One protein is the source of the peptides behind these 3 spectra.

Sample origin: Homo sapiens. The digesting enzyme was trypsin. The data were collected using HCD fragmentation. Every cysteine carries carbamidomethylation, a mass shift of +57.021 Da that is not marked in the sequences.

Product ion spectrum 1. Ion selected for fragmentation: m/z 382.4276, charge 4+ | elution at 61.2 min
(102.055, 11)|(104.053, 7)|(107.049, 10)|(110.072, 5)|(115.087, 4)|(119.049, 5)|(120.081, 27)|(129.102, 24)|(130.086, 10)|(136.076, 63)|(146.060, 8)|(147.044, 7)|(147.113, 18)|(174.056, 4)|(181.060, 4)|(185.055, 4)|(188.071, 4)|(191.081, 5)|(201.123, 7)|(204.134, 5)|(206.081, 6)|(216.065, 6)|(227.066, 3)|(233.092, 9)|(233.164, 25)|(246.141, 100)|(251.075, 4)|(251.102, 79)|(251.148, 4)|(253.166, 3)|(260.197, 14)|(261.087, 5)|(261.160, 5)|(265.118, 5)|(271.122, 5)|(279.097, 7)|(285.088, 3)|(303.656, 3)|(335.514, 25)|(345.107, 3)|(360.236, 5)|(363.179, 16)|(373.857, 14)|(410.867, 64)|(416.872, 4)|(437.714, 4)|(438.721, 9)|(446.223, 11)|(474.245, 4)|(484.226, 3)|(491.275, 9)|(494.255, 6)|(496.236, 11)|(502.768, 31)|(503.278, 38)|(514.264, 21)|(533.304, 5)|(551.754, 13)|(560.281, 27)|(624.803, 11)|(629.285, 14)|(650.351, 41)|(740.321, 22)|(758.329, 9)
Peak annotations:
imm E	102.055
imm M	104.053
y1-H2O	129.102
y1-NH3	130.086
imm Y	136.076
y1	147.113
y2	204.134
y4(2+)	246.141
a2	251.102
b2-H2O	261.087
b2	279.097
y5(2+)	303.656
y8(3+)	335.514
y3	360.236
y9(3+)	373.857
y10(3+)	416.872
y7-NH3(2+)	437.714
y7(2+)	446.223
y4-NH3	474.245
y4	491.275
y8-NH3(2+)	494.255
y8(2+)	502.768
EDLR internal	514.264
y9(2+)	560.281
y10(2+)	624.803
First choice: DYEDLREDMRGK - confident, 99%

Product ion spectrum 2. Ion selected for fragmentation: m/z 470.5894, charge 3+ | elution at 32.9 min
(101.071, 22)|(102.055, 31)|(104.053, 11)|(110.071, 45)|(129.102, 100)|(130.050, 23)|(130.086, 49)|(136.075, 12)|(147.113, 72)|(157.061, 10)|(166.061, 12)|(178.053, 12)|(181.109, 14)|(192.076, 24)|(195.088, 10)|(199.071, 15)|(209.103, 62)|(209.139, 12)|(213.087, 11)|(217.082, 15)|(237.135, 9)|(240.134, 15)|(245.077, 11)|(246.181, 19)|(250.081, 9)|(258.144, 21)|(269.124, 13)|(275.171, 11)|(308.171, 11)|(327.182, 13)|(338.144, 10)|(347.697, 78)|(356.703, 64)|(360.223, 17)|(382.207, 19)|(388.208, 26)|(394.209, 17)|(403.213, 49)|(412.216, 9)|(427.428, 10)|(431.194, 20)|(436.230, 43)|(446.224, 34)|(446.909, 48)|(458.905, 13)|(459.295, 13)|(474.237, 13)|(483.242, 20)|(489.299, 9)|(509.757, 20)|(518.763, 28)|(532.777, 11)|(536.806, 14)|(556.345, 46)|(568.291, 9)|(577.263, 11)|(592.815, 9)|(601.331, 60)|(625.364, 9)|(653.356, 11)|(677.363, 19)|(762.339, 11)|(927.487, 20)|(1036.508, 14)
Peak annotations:
imm Q	101.071
imm E	102.055
imm H	110.071
y1-H2O	129.102
y1-NH3	130.086
y1	147.113
a2	181.109
b2	209.103
y2-NH3	258.144
y2	275.171
b3	338.144
y12(3+)	446.909
b9-H2O(2+)	474.237
b9(2+)	483.242
b10-H2O(2+)	509.757
b10(2+)	518.763
y10(2+)	536.806
b11(2+)	568.291
y11-NH3(2+)	592.815
y11(2+)	601.331
b10	1036.508
First choice: AHEAERIASAVQK - confident, 99%

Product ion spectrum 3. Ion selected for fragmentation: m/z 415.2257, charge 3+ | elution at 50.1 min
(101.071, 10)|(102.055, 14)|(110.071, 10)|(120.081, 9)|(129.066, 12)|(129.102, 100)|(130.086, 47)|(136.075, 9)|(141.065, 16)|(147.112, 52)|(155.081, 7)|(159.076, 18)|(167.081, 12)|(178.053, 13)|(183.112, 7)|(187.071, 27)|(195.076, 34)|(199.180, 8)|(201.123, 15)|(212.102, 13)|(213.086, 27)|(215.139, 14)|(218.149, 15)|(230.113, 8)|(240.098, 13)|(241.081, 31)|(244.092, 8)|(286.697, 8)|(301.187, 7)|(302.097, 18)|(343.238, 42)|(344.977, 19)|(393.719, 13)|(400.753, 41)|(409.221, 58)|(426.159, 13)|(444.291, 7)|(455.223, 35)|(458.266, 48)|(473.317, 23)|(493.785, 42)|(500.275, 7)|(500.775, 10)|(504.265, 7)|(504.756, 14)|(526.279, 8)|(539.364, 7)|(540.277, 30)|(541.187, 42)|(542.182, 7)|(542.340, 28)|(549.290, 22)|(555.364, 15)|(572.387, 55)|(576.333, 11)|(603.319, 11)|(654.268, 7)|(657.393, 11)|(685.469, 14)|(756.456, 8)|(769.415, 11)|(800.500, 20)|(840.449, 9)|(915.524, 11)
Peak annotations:
a1	101.071
imm E	102.055
y1-H2O	129.102
y1-NH3	130.086
y1	147.112
AD-CO internal	159.076
AD internal	187.071
y2-NH3	201.123
y2	218.149
a2	230.113
b2-H2O	240.098
b2-NH3	241.081
y5(2+)	286.697
ADD internal	302.097
y6(2+)	343.238
y7(2+)	400.753
p-H2O(3+)	409.221
b4-H2O	426.159
b8-H2O(2+)	455.223
y8(2+)	458.266
y4	473.317
y9(2+)	493.785
b9-H2O(2+)	504.756
b10-H2O(2+)	540.277
b5-H2O	541.187
y5-NH3	555.364
y5	572.387
b6-H2O	654.268
y6	685.469
y7	800.500
y8	915.524
First choice: QEADDIVRVAK - confident, 99%

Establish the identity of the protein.
Laminin subunit gamma-1 (LAMC1, P11047).